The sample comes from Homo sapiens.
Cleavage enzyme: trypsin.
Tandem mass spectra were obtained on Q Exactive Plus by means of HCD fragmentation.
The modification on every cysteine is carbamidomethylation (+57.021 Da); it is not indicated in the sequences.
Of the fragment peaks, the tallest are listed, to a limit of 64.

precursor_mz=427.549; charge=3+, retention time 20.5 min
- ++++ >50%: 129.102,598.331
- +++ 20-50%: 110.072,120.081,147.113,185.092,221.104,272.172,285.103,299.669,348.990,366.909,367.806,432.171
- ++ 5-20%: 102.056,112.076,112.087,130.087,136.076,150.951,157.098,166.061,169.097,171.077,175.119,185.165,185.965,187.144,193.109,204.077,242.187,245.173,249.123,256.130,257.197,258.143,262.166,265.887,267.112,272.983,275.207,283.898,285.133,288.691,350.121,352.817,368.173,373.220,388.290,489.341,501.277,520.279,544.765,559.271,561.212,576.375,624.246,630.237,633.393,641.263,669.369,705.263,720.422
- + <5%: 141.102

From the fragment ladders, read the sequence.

The precursor has m/z 427.549 and charge 3+, which gives a neutral mass of 1279.625 Da.

Here is the y series, read from the C-terminus and starting from water plus a proton (19.018):
y1 147.113: +128.095 = K
y2 275.207: +128.094 = K
y3 388.290: +113.083 = L/I
y4 489.341: +101.051 = T
y5 576.375: +87.034 = S
y6 633.393: +57.018 = G
y7 720.422: +87.029 = S
MH+ exceeds the last y ion by 560.21, corresponding to a gap (residues unknown)

Start at 1.007 (a proton) and follow the b series from the N-terminus:
b2 285.103: +284.096 = a gap that fits H + M(+15.99) (order open)
b3 432.171: +147.068 = F
b4 561.212: +129.041 = E
b6 705.263: +144.051 = a gap that fits G + S (order open)

Together the steps give (284.096 Da)FESGSTLKK, with each open stretch written as its mass. L stands for leucine or isoleucine, which have the same mass.

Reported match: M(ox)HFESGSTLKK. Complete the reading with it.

284.096 = M(ox)H (calculated 284.094)
Whole peptide: calculated 1279.623 Da, measured 1279.625.

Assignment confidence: very strong, 99%
Fragment assignments:
immonium E	102.056
immonium H	110.072
immonium F	120.081
y1-H2O	129.102
y1-NH3	130.087
y1	147.113
b2-CH4SO	221.104
y4(2+)	245.173
y2-H2O	257.197
y2	275.207
b2	285.103
y5(2+)	288.691
b3-CH4SO	368.173
y3	388.290
b3	432.171
y4	489.341
b4	561.212
y5	576.375
b5-H2O	630.237
y6	633.393
b6-CH4SO	641.263
b6	705.263
y7	720.422